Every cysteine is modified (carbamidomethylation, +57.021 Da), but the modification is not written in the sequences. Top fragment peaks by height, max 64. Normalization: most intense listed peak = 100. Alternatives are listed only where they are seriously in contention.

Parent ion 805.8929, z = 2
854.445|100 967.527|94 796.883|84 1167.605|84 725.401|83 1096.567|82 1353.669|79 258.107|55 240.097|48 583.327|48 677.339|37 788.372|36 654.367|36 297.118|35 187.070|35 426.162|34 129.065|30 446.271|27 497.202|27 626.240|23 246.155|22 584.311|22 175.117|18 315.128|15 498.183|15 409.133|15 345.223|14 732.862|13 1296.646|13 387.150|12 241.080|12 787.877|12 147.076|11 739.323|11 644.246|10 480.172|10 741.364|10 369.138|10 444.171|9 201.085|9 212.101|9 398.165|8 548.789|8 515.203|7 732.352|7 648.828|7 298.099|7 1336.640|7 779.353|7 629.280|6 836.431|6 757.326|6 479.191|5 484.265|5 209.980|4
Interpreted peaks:
175.117	y1 +R
246.155	y2 +A
345.223	y3 +V
446.271	y4 +T
583.327	y5 +H
654.367	y6 +A
725.401	y7 +A
854.445	y8 +E
967.527	y9 +L
484.265	y9²⁺
1096.567	y10 +E
548.789	y10²⁺
1167.605	y11 +A
584.311	y11²⁺
1296.646	y12 +E
648.828	y12²⁺
1353.669	y13 +G
677.339	y13²⁺
741.364	y14²⁺ +Q
258.107	b2 +EQ
315.128	b3 +G
444.171	b4 +E
515.203	b5 +A
644.246	b6 +E
757.326	b7 +L
836.431	y8-H2O
1336.640	y13-NH3
732.862	y14-NH3²⁺
240.097	b2-H2O
241.080	b2-NH3
297.118	b3-H2O
298.099	b3-NH3
426.162	b4-H2O
497.202	b5-H2O
498.183	b5-NH3
626.240	b6-H2O
739.323	b7-H2O
796.883	parent-H2O²⁺
187.070	GE internal
201.085	EA internal
387.150	GEAE internal
Putative peptide: EQGEAELEAAHTVAR
How sure: almost certain, 99%
PTMs: none
Calculated mass: 1609.7696 Da
Precursor mass error: +1.0 ppm
Bond coverage: 14 of 14
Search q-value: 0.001
Taxon: Caenorhabditis elegans
Neutral mass: 1609.771 Da
Cleavage: one end was not made by the enzyme
Residues the ladder does not order: none

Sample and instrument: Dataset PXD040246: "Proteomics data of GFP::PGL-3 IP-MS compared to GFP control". Source species: Caenorhabditis elegans. Recorded for this sample: material: embryos; treatment: heat stress (26 °C); extract: GFP-Trap immunoprecipitation. Proteins were cut into peptides with trypsin. These are HCD spectra acquired on Orbitrap Exploris 480.